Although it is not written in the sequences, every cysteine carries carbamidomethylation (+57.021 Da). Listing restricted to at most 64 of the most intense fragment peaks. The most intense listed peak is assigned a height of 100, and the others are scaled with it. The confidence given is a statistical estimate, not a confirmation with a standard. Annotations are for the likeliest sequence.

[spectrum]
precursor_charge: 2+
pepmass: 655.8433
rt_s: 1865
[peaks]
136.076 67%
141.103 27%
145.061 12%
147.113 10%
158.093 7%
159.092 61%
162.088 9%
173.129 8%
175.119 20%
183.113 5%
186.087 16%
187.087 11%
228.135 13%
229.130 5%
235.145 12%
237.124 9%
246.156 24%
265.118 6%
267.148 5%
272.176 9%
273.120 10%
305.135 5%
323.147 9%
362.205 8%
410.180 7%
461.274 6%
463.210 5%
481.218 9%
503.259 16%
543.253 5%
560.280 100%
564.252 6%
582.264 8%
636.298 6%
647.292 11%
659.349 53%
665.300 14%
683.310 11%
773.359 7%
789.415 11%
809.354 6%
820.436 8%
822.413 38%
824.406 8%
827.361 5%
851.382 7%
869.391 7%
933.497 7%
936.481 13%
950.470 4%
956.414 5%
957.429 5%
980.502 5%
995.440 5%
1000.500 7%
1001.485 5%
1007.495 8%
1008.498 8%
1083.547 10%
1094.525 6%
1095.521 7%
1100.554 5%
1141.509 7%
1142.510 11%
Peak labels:
m/z 147.113: y1
m/z 228.135: b3
m/z 362.205: y3
m/z 461.274: y4
m/z 789.415: y7
m/z 936.481: y8
m/z 1083.547: y9
Interpretation: GAVFFDNVVNTK
How sure: probable, 90%
Competing matches: n/a
Error: +4.1 ppm
Share of listed intensity explained: 8%
Cleavages seen: 6 of 11
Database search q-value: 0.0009
Observed mass: 1309.672 Da
Further peaks fit a co-eluting peptide: NAHSATTWSGQYVGGAEAR/3 at m/z 654.98, with y1 175.119, b2 186.087, y2 246.156, b3 323.147, b4 410.180, b5 481.218, y5 503.259, y6 560.280, b6 582.264, y7 659.349, b7 683.310, y8 822.413, b8 869.391, y9 950.470, y10 1007.495, y11 1094.525, b11 1141.509

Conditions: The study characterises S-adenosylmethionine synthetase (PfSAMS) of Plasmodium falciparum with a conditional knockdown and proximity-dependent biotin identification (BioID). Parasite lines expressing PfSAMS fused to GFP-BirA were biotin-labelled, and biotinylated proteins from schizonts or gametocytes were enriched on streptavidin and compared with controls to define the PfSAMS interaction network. The sample: organism: Plasmodium falciparum; strain: NF54; extract: streptavidin pull-down of biotinylated proteins; method: nanoLC-MS/MS Orbitrap Exploris 480 DDA positive mode. Digested with trypsin. The data were collected using HCD fragmentation.